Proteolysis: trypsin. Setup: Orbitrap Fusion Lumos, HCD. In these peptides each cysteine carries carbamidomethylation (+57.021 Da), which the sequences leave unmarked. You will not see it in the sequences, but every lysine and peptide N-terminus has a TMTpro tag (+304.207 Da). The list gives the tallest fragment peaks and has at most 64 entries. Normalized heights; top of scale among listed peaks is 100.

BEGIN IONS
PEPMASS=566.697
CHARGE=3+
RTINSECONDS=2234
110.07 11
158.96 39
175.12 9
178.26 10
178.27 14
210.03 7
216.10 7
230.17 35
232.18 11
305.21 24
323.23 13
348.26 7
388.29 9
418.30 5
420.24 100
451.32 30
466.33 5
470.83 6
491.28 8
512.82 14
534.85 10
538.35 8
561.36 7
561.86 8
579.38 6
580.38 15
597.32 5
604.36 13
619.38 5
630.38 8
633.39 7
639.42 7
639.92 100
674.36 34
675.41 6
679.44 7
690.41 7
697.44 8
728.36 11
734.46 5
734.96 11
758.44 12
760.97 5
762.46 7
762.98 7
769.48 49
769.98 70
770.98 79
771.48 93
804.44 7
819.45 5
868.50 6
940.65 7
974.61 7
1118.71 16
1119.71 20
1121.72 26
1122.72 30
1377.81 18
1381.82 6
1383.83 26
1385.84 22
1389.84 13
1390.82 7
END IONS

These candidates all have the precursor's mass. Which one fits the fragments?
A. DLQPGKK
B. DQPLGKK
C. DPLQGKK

DPLQGKK, option C.

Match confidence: 85%
Peak annotations:
305.21 cleaved tag
420.24 b1
451.32 y1
470.83 y3(2+)
534.85 y4(2+)
630.38 b3
639.92 y6(2+)
758.44 b4
940.65 y3